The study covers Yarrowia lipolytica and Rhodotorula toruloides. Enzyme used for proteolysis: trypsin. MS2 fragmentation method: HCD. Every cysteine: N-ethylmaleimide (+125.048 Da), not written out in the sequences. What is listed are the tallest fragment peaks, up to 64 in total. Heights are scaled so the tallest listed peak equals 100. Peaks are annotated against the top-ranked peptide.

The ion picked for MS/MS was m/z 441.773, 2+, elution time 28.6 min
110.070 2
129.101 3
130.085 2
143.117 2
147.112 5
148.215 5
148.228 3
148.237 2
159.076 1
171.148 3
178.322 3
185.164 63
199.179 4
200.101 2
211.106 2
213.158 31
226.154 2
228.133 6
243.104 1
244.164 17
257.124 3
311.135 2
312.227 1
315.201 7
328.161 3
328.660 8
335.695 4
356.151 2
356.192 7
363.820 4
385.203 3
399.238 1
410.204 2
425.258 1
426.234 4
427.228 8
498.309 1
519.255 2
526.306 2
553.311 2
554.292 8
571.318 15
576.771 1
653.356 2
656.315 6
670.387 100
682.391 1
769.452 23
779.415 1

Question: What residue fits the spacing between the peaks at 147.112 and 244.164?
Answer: gap=97.052; residue=proline (P); residue mass=97.053

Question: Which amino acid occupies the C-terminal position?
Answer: It is lysine (K).

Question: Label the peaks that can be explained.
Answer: 147.112 [y(1) +K]; 244.164 [y(2) +P]; 315.201 [y(3) +A]; 571.318 [y(5) +QQ]; 670.387 [y(6) +V]; 335.695 [y(6)^2]; 769.452 [y(7) +V]; 213.158 [b(2) +IV]; 312.227 [b(3) +V]; 129.101 [y(1)-H2O]; 130.085 [y(1)-NH3]; 226.154 [y(2)-H2O]; 426.234 [y(4)-NH3]; 554.292 [y(5)-NH3]; 653.356 [y(6)-NH3]; 185.164 [a(2)]; 200.101 [int(QA)]; 228.133 [int(VQ)]; 257.124 [int(QQ)]; 328.161 [int(QQA)]; 356.192 [int(VQQ)]; 427.228 [int(VQQA)]

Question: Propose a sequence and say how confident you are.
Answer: {"IVVQQAPK": 0.99}